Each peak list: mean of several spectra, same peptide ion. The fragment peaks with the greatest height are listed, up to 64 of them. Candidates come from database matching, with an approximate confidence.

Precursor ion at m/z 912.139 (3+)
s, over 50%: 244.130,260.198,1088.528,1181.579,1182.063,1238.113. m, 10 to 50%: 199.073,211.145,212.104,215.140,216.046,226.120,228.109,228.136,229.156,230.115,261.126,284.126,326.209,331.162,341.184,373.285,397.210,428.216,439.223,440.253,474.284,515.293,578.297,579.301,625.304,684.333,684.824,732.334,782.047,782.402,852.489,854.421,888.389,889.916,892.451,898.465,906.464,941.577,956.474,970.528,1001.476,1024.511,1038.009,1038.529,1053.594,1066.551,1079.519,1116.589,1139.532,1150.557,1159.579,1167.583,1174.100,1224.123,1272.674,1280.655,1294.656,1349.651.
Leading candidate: RMNEEVEIFVGPRPEQYTWILK (0.90)
Calculated monoisotopic mass: 2733.3949 Da | Cleavages seen: 10 of 21 | From protein: Lipid A biosynthesis myristoyltransferase (lpxM, P24205) | Organism: Escherichia coli | Residues the ladder does not order: R1-M2, N3-E7, F9-E15
Assignments: b(19)(2+) (1181.579) | b(19)(2+) isotope (1182.063) | b(20)(2+) (1238.113) | b(18)(2+) (1088.528) | y(2) (260.198) | b(18)-H2O(2+) (1079.519) | y(20)(2+) (1224.123) | b(21)(2+) (1294.656) | b(16)(2+) (956.474) | b(17)(2+) (1038.009) | precursor-NH3(3+) (906.464) | b(8) (1001.476) | b(15)(2+) (892.451) | y(21)-H2O(2+) (1280.655) | y(3) (373.285) | b(7) (888.389)

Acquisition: The sample originates from Escherichia coli. Note that fragmentation was by HCD.